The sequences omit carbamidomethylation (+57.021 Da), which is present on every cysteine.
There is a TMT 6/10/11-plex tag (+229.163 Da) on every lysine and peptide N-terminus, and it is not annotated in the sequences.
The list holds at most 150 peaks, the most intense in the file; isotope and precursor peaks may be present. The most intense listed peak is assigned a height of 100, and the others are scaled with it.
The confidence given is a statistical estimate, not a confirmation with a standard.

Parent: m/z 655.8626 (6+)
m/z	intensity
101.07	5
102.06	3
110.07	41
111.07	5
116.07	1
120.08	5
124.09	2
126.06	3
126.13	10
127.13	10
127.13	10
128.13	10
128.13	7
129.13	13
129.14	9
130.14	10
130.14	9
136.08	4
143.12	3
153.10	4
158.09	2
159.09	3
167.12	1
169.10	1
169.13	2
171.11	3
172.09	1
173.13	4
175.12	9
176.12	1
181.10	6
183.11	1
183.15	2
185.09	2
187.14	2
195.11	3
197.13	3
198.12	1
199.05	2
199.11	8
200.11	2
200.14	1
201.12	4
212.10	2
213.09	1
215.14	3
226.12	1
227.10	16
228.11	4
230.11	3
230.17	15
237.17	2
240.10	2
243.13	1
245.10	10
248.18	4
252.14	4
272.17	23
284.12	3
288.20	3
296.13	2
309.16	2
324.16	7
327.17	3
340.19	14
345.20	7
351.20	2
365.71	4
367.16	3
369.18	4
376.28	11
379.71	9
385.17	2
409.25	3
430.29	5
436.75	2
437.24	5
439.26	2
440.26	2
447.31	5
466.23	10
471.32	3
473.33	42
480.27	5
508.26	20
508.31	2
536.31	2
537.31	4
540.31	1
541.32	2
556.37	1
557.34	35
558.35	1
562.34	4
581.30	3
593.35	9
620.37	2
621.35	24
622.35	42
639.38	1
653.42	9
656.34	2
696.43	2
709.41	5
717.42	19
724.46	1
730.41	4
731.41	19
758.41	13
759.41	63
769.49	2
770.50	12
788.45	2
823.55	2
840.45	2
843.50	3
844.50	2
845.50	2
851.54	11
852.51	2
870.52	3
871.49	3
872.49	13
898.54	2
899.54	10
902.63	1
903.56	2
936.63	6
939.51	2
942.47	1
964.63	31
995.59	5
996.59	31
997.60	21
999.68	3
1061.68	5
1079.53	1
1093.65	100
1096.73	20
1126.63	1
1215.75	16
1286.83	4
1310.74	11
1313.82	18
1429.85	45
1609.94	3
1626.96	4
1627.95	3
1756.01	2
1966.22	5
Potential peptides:
1) KYTLPPGVDPTQVSSSLSPEGTLTVEAPM(ox)PK (fairly confident, 90%)
Modifications: oxidation on M29
Chemical formula: C167[13C]12H292N37[15N]3O55S
Monoisotopic mass: 3929.1316 Da
Error: +0.1 ppm
Explained intensity: 36%
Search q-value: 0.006
Source protein: Heat shock protein beta-1 (HSPB1, P04792)
Location: 141-171
Protein's organism: Homo sapiens
Ions assigned: 759.41 is y12^2+, 1429.85 is b9, 473.33 is y2, 964.63 is b4, 717.42 is y4, 1215.75 is b7, 230.17 is whole tag, 129.13 is reporter, 851.54 is b3, 376.28 is y1, 127.13 is reporter, 128.13 is reporter, 466.23 is PPGVD internal, 126.13 is reporter, 127.13 is reporter, 130.14 is reporter, 653.42 is y4-64, 130.14 is reporter, 129.14 is reporter, 128.13 is reporter, 936.63 is a4, 1061.68 is b5, 101.07 is imm(Q), 136.08 is imm(Y), 369.18 is PGVD internal, 252.14 is PPG internal, 409.25 is TLPP internal, 1609.94 is b11-18, 327.17 is PTQ internal, 284.12 is PEG internal, 102.06 is imm(E), 788.45 is y5, 309.16 is PTQ-18 internal, 237.17 is y2^2+, 1756.01 is b12, 620.37 is y3, 351.20 is PPGV internal, 385.17 is PEGT internal, 823.55 is a3, 724.46 is y5-64, 556.37 is y3-64

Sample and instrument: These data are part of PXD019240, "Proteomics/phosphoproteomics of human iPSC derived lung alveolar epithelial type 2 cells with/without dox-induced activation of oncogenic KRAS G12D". Sample organism: Homo sapiens. Sample details: strain: iPSC line with NKX2-1 GFP and SFTPC tdTomato reporters; material: iPSC-derived alveolar epithelial type 2 cells; genotype: doxycycline-inducible KRAS G12D in AAVS1; extract: whole proteome; tmt mix: doxycycline vs vehicle. For digestion, trypsin was used. The experiment used Q Exactive HF-X as its mass spectrometer. Processing: isotope clusters collapsed and converted to charge 1; other peaks left as measured.